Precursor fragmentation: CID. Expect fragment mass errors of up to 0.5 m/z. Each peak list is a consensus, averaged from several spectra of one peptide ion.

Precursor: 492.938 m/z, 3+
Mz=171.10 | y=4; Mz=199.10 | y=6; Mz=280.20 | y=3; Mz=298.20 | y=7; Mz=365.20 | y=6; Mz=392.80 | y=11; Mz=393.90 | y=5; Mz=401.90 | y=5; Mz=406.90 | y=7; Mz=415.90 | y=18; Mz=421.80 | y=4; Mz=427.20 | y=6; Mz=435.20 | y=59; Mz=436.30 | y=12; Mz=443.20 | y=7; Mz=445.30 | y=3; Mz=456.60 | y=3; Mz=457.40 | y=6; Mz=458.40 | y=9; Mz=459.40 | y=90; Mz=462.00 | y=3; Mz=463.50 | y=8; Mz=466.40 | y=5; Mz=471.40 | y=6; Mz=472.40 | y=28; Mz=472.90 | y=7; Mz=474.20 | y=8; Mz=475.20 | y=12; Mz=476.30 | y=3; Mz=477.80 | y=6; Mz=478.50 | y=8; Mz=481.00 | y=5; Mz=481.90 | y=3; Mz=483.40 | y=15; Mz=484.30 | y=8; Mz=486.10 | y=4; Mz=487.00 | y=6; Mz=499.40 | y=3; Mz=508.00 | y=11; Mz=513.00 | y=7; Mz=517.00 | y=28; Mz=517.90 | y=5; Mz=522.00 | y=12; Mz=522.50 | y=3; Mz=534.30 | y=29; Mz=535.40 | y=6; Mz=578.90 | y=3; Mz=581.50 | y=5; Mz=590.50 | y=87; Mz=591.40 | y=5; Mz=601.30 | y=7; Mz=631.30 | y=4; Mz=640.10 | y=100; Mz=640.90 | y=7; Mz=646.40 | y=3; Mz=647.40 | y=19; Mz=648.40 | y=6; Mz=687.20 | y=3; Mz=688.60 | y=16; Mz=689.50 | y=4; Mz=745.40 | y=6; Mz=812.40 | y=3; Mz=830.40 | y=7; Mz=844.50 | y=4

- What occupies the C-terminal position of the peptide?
  The residue is arginine (R).

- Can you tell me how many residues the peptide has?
  Peptide length = 12 residues.

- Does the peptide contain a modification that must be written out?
  None.

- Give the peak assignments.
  [(435.20, "y3"), (534.30, "y4"), (647.40, "y5"), (392.80, "y6^2"), (443.20, "y7^2"), (517.00, "y8^2"), (590.50, "y9^2"), (640.10, "y10^2"), (688.60, "y11^2"), (459.40, "y11^3"), (199.10, "b2"), (298.20, "b3"), (445.30, "b4"), (830.40, "b7"), (415.90, "b7^2"), (472.40, "b8^2"), (522.00, "b9^2"), (508.00, "y8-H2O^2"), (280.20, "b3-H2O"), (812.40, "b7-H2O"), (171.10, "a2"), (436.30, "y3 M+1"), (535.40, "y4 M+1"), (648.40, "y5 M+1")]

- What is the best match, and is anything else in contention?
  TPVFFTHLVPYR
Match confidence: 0.99

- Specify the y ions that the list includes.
  y3, y4, y5, y6, y7, y8, y9, y10 and y11.